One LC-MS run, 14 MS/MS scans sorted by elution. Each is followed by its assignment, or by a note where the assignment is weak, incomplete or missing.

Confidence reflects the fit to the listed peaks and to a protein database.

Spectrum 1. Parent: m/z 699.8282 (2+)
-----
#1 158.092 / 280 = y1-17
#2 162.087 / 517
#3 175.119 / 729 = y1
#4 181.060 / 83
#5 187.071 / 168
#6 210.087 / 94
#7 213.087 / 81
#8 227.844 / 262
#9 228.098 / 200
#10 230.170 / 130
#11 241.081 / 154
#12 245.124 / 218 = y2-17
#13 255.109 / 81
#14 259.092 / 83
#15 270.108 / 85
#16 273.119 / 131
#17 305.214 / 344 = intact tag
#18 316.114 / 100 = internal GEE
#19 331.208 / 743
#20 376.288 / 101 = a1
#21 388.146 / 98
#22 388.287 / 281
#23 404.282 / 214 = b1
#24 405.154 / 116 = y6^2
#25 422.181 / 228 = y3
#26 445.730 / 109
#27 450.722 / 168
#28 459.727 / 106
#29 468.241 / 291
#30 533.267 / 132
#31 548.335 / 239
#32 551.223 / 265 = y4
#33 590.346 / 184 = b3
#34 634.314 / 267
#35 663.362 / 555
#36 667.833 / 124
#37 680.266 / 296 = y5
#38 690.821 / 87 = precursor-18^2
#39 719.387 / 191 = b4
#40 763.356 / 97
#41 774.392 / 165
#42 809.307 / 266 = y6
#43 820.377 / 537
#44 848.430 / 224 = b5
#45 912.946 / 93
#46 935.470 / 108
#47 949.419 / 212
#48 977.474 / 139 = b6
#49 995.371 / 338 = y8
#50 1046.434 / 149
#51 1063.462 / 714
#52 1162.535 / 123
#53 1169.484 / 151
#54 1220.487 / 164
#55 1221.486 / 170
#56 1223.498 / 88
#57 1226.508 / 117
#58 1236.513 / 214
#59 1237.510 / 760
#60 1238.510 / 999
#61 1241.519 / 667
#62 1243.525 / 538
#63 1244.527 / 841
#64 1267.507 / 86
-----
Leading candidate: [TMTpro]-VGEEEEC[Carbamidomethyl]SR 0.99
Error: +0.1 ppm
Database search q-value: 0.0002

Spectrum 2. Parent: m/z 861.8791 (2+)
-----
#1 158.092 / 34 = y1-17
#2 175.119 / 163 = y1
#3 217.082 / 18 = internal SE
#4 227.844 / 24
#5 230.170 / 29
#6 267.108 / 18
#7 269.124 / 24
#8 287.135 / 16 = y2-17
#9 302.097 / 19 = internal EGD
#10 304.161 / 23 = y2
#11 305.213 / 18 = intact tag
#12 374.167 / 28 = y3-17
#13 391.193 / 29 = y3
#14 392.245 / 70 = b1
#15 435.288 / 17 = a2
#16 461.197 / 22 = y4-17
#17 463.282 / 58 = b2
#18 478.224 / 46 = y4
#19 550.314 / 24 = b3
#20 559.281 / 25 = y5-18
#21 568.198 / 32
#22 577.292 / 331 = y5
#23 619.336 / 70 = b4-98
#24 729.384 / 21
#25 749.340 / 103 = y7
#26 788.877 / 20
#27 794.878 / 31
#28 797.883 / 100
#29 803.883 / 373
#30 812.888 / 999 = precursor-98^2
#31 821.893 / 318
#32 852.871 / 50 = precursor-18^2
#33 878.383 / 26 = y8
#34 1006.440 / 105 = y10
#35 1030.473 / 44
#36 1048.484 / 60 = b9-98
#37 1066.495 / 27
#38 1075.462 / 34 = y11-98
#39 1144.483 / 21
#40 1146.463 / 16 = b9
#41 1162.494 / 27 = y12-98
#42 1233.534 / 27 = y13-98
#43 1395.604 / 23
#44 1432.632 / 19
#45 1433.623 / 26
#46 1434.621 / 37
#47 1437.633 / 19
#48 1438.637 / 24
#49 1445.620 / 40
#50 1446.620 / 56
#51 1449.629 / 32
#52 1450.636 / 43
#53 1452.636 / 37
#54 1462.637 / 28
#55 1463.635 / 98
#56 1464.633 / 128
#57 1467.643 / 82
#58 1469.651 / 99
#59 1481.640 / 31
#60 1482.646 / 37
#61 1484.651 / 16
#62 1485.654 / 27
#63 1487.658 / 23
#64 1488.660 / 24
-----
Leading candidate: [TMTpro]-SASS[Phospho]GAEGDVSSER 0.99
Error: +0.4 ppm

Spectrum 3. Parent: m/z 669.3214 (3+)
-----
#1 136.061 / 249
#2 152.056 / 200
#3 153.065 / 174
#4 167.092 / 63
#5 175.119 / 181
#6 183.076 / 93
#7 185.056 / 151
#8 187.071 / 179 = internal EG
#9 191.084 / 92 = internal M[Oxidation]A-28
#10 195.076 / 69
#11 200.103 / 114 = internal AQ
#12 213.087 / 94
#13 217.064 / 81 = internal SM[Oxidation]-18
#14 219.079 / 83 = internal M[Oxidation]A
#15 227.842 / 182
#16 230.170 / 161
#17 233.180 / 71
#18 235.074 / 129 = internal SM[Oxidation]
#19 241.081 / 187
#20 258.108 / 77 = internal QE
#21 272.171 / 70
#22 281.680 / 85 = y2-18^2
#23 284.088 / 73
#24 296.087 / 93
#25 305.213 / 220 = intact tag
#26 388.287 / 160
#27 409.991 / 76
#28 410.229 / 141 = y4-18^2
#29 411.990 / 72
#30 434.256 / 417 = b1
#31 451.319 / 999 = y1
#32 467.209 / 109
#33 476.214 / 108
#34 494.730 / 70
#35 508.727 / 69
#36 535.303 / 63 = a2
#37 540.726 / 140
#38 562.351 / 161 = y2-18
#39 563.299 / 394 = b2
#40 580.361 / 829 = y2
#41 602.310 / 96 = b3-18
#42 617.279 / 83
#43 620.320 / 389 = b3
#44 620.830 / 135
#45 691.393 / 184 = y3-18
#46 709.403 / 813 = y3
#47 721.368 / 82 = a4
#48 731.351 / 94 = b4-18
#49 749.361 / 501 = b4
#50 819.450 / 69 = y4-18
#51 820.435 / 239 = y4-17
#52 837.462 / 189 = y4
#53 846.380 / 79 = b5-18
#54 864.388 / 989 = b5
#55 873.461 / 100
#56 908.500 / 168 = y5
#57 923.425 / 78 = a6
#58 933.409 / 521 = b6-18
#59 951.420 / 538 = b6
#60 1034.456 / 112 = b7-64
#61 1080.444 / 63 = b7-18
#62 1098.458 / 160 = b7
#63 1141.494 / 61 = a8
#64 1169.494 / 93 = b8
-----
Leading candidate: [TMTpro]-EEGEDSM[Oxidation]AQEEK[TMTpro] 0.99
Error: -1.0 ppm
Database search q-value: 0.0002

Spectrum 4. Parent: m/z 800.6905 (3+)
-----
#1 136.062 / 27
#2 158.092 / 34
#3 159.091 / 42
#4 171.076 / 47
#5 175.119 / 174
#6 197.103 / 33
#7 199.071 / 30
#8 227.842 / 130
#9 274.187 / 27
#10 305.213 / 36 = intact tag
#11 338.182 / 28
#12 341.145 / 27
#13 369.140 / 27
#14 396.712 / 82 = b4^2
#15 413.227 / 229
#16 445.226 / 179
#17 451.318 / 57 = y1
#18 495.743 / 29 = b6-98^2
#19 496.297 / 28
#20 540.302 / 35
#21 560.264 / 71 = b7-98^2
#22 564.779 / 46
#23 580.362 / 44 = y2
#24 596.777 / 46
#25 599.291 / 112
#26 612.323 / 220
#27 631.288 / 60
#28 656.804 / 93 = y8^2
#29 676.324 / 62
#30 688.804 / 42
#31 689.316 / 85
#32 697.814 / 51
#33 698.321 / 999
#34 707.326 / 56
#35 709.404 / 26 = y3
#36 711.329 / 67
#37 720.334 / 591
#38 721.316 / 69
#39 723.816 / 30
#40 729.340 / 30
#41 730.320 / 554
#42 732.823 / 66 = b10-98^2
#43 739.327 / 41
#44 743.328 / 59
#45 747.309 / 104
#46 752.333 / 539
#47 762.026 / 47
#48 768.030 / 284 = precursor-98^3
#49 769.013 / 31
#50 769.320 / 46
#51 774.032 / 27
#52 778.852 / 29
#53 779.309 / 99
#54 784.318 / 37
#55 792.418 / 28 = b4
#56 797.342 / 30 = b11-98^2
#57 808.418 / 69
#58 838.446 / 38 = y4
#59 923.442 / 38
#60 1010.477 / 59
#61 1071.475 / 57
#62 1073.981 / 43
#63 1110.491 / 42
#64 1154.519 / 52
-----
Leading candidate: [TMTpro]-RSEDES[Phospho]ETEDEEEK[TMTpro] 0.90
Error: -0.6 ppm
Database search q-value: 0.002

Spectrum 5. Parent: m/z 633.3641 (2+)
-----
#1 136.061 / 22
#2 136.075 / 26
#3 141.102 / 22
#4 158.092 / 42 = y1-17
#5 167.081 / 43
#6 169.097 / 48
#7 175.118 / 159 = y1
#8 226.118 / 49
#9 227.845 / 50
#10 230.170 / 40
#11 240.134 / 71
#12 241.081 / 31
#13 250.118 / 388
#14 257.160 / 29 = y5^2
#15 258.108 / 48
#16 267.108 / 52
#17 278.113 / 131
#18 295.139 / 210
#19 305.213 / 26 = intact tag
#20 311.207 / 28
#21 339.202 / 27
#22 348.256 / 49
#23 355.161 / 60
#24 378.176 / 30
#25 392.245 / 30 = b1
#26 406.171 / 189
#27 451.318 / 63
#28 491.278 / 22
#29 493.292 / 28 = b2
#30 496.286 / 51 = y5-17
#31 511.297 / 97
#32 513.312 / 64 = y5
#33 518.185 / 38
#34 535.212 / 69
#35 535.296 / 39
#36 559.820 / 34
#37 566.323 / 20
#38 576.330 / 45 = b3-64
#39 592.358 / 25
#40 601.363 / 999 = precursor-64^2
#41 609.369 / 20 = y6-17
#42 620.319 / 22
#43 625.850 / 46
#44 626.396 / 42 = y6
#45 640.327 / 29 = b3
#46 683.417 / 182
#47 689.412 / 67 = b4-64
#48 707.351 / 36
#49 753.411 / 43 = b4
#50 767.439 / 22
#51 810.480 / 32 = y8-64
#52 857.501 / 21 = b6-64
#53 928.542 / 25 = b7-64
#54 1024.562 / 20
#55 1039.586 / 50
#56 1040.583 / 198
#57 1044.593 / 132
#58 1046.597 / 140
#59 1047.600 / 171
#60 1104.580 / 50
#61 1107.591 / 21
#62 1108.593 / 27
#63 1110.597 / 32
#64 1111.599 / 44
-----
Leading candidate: [TMTpro]-STM[Oxidation]LPAAVR 0.90
Error: +0.2 ppm
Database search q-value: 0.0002

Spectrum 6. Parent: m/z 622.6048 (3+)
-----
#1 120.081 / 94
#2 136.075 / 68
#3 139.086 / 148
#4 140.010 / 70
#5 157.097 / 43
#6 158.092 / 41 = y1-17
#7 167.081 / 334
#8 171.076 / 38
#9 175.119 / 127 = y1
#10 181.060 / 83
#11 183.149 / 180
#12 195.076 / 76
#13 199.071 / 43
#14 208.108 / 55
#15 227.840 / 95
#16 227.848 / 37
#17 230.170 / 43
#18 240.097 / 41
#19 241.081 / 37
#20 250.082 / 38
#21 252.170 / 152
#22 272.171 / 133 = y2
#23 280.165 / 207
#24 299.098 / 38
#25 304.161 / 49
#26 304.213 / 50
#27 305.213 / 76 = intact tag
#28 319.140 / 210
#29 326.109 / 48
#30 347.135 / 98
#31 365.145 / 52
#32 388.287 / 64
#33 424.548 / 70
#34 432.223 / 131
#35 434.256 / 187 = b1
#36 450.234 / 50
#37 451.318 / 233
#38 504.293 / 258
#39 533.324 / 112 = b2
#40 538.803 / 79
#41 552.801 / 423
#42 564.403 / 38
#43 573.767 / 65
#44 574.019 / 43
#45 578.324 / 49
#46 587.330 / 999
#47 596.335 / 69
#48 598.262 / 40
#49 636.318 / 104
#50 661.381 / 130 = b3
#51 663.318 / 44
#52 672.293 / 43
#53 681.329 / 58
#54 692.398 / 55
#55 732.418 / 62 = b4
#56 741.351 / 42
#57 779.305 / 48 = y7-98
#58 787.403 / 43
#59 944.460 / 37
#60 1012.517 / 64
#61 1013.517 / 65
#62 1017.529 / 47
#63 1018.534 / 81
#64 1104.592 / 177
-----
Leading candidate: [TMTpro]-EVQAEQPSSS[Phospho]S[Phospho]PR 0.25; [TMTpro]-EVQAEQPSS[Phospho]SS[Phospho]PR 0.20; [TMTpro]-EVQAEQPS[Phospho]SSS[Phospho]PR 0.20; [TMTpro]-EVQAEQPS[Phospho]S[Phospho]SSPR 0.10; something unlisted 0.25
Same sequence; the site is what is uncertain.

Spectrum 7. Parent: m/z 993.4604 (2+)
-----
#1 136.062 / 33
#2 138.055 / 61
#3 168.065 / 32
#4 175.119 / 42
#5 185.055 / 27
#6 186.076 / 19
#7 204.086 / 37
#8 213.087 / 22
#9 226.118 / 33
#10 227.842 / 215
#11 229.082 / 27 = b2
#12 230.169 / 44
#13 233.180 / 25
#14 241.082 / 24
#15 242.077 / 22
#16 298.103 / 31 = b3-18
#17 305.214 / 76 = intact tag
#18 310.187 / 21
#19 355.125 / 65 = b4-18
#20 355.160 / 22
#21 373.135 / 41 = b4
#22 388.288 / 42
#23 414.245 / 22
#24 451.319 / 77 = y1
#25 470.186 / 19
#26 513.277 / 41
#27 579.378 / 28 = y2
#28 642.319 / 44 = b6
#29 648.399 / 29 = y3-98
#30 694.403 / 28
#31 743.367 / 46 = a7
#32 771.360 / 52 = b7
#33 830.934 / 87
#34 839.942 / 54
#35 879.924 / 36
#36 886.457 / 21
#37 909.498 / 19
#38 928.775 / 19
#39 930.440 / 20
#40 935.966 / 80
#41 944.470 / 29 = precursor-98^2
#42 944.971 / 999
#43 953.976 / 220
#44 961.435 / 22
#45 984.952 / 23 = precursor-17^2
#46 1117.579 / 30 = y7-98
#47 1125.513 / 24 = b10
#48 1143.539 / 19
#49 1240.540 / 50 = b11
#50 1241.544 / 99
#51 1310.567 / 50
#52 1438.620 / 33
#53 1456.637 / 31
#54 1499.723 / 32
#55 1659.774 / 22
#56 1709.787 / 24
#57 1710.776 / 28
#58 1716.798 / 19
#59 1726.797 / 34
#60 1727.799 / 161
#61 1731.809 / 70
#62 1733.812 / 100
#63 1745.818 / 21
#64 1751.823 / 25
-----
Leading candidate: [Acetyl]-ADSGLREPQEDS[Phospho]QK[TMTpro] 0.90
Error: -0.1 ppm
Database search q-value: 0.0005

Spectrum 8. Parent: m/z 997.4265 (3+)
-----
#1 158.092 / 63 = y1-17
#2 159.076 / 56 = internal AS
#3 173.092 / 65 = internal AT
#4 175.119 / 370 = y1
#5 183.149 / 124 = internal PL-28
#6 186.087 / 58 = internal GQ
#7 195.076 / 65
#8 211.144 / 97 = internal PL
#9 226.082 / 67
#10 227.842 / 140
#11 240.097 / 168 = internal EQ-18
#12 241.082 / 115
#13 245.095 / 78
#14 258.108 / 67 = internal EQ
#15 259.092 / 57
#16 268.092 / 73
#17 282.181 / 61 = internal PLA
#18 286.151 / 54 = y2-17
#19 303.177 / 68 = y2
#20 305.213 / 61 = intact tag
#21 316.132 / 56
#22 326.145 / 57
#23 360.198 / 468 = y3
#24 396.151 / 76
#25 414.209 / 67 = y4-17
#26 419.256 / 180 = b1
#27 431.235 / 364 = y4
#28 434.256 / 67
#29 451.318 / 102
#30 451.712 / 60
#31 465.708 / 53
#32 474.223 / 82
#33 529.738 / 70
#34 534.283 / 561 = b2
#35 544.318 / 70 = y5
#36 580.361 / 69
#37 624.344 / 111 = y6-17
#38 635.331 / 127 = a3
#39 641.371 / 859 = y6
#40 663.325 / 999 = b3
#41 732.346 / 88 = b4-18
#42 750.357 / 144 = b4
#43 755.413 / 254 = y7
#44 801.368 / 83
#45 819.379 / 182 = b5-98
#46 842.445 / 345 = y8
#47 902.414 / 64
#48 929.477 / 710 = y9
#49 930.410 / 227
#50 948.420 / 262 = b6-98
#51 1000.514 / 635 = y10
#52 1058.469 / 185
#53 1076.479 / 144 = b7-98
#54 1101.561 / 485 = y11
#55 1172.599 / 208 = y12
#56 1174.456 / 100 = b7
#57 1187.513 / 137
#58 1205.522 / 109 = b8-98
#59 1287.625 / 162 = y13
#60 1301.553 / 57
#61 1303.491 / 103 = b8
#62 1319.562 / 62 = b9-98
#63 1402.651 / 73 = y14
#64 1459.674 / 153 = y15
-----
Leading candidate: [TMTpro]-NDESS[Phospho]EQENNGDDATASSNPLAGQR 0.98
Error: +2.7 ppm
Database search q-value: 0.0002

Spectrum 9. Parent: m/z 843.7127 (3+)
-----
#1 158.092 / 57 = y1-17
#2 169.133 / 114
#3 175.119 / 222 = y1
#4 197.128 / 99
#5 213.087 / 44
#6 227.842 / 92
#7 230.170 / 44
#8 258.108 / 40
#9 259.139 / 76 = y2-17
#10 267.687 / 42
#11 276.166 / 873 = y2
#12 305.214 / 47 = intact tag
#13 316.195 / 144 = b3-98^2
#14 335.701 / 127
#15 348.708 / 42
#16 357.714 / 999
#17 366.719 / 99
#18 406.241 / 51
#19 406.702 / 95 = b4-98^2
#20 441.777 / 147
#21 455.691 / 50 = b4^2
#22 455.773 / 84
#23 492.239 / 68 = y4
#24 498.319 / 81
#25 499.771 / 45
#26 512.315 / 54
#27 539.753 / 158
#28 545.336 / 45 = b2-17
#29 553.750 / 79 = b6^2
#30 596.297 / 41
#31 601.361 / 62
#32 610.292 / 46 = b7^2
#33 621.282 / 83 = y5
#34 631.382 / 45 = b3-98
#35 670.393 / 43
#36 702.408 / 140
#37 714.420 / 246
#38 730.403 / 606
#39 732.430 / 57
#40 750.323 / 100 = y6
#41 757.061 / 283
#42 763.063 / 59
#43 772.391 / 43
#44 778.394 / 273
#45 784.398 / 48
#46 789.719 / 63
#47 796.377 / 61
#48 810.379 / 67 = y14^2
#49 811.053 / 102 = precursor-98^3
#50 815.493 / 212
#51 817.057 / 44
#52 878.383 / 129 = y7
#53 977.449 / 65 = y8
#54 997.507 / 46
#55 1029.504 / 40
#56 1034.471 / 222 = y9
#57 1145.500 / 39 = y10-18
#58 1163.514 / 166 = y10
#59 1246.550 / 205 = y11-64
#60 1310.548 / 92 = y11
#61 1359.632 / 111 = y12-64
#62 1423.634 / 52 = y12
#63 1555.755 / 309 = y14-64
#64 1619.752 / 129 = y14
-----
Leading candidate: [TMTpro]-RTS[Phospho]T[Phospho]PVIM[Oxidation]EGVQEETDTR 0.80; [TMTpro]-RT[Phospho]ST[Phospho]PVIM[Oxidation]EGVQEETDTR 0.20
Same sequence; the site is what is uncertain.

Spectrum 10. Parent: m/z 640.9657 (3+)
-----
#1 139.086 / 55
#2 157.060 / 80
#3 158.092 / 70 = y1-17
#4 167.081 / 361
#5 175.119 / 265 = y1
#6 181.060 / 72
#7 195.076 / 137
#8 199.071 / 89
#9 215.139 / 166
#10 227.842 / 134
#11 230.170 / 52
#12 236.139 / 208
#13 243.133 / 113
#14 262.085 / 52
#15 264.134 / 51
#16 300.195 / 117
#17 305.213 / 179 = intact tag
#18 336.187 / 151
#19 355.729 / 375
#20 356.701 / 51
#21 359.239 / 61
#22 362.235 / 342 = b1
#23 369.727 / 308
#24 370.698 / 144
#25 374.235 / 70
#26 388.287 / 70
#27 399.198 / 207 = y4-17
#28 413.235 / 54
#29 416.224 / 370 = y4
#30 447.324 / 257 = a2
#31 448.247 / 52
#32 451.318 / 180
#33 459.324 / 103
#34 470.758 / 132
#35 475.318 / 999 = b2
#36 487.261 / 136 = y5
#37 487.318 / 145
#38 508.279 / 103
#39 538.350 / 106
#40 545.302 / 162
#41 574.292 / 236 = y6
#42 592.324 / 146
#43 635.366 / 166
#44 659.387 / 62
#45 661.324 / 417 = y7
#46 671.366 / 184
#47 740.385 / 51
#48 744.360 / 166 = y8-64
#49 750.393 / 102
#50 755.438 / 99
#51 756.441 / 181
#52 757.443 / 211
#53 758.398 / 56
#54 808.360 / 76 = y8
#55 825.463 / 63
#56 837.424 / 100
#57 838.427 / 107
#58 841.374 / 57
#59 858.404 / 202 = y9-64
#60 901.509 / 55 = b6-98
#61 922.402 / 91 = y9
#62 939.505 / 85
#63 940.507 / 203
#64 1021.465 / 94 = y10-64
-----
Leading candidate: [TMTpro]-GLPS[Phospho]PYNM[Oxidation]SSAPGSR 0.99
Error: -1.1 ppm
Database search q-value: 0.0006

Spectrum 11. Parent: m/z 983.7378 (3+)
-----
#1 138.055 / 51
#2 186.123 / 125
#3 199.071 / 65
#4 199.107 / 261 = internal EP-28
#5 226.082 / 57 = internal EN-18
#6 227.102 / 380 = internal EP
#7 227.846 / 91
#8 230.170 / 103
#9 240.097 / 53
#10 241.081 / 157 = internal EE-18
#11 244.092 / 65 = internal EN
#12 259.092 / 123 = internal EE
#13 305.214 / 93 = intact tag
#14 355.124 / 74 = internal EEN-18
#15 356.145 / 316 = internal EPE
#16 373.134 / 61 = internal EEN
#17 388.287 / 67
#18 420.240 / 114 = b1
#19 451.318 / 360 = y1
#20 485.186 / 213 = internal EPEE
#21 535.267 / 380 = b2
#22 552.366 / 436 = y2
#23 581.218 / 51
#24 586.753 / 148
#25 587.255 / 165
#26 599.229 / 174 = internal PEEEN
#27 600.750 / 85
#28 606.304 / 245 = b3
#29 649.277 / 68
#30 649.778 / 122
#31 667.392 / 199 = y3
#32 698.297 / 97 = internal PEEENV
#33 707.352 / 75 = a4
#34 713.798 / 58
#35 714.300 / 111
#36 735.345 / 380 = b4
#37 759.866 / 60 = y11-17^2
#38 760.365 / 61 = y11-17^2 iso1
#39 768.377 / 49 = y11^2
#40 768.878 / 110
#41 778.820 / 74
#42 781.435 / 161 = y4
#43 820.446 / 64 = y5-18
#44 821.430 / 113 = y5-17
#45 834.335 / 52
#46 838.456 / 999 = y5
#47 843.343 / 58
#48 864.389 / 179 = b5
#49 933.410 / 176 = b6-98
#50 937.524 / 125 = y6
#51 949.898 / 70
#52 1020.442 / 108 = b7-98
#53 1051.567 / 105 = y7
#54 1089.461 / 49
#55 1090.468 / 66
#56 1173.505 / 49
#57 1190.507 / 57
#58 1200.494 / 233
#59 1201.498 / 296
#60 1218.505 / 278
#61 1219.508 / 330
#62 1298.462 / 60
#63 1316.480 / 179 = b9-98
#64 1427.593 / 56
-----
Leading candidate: [TMTpro]-DDAEES[Phospho]SS[Phospho]EPEEENVGNDTK[TMTpro] 0.65; [TMTpro]-DDAEESS[Phospho]S[Phospho]EPEEENVGNDTK[TMTpro] 0.25; [TMTpro]-DDAEES[Phospho]S[Phospho]SEPEEENVGNDTK[TMTpro] 0.05
Same sequence; the site is what is uncertain.

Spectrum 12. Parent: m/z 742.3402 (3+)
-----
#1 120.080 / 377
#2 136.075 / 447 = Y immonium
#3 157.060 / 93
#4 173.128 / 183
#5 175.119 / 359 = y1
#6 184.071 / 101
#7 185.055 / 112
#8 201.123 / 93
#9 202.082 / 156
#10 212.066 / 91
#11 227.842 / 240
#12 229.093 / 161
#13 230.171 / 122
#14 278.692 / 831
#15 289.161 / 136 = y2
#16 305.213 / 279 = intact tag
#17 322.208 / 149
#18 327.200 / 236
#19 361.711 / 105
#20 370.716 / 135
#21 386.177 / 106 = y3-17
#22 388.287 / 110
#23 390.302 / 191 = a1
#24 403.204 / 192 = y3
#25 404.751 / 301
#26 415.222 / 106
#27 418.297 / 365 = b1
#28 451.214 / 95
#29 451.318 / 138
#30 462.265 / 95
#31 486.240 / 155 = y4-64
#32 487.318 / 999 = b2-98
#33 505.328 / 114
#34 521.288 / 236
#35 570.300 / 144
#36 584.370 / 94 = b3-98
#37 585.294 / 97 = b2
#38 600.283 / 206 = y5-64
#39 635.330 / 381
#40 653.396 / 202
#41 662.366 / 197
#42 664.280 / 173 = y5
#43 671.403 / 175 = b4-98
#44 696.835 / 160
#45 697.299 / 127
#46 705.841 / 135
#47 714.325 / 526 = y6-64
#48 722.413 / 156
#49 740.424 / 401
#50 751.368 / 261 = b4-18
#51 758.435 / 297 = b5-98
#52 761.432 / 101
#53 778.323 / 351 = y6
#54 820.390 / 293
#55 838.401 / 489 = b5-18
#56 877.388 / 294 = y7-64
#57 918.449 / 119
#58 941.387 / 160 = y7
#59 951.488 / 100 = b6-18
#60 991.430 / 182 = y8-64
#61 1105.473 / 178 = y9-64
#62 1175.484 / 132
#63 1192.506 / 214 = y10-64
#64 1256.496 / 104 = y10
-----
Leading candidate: [TMTpro]-IS[Phospho]PSSLSNNYNNM[Oxidation]NNR 0.98
Error: +3.7 ppm

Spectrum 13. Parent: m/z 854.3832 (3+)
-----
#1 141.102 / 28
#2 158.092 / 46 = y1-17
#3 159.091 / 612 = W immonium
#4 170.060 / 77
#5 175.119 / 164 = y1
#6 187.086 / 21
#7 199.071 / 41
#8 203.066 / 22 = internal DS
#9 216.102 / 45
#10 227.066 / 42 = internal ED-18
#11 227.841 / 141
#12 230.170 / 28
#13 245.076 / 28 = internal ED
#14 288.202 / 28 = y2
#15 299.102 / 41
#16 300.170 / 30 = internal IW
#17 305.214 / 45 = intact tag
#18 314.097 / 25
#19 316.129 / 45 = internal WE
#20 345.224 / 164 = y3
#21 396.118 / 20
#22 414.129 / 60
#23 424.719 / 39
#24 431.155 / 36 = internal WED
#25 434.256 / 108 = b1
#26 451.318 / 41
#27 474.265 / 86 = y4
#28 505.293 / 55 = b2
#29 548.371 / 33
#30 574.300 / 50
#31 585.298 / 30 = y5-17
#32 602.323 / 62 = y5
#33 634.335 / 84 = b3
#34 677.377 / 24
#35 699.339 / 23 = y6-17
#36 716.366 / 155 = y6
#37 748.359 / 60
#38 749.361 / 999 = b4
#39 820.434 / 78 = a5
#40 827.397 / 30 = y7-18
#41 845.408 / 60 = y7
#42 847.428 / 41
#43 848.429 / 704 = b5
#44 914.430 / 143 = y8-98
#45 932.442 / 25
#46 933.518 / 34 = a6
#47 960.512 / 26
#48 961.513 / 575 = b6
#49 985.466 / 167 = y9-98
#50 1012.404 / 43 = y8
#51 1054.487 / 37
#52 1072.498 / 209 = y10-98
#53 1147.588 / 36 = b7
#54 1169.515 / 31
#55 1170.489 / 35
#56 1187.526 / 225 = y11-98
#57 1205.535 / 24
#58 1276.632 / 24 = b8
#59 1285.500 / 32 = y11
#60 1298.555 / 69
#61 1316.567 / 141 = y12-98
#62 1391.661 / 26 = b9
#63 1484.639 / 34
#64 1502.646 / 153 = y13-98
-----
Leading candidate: [TMTpro]-EAEDVIWEDSAS[Phospho]ENQEGLR 0.98
Error: -0.5 ppm
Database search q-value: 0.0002

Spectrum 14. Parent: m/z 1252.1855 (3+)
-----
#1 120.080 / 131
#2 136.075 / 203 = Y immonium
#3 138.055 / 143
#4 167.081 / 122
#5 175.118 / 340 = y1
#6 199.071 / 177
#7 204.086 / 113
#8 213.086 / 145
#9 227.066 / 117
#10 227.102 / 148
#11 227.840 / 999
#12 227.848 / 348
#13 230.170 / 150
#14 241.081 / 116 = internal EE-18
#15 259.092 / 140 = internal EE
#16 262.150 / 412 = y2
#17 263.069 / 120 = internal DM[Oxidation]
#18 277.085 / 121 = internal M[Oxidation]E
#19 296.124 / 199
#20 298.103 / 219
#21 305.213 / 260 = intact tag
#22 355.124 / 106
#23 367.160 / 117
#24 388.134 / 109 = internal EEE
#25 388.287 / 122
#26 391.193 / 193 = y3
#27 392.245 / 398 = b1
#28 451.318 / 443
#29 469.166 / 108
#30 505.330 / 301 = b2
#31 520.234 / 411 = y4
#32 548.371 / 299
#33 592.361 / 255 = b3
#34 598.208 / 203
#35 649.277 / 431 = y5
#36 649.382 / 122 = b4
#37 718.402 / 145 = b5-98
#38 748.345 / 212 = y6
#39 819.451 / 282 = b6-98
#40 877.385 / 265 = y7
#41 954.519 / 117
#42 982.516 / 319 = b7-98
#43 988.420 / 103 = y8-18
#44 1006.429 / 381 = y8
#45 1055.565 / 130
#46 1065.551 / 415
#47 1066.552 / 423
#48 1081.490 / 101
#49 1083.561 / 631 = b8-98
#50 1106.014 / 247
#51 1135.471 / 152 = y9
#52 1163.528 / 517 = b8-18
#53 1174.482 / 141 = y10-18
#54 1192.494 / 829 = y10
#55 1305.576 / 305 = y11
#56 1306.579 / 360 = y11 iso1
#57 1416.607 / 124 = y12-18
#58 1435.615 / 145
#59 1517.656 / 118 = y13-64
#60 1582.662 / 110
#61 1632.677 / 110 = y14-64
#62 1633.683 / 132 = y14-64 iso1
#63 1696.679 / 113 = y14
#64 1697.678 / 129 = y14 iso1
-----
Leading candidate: [TMTpro]-SISGS[Phospho]TYTPS[Phospho]EAGNELDM[Oxidation]ELGEEEVEEESR 0.50; [TMTpro]-SISGS[Phospho]TYT[Phospho]PSEAGNELDM[Oxidation]ELGEEEVEEESR 0.25; [TMTpro]-SISGST[Phospho]YTPS[Phospho]EAGNELDM[Oxidation]ELGEEEVEEESR 0.15; [TMTpro]-SISGST[Phospho]YT[Phospho]PSEAGNELDM[Oxidation]ELGEEEVEEESR 0.05
Same sequence; the site is what is uncertain.

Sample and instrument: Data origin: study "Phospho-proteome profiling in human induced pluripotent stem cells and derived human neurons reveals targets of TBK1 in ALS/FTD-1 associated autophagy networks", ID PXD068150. The sample is from Homo sapiens. Sample conditions: method: TMTpro 18-plex, Orbitrap HCD MS2. Enzymatic digestion was performed using trypsin. Fragmented using HCD.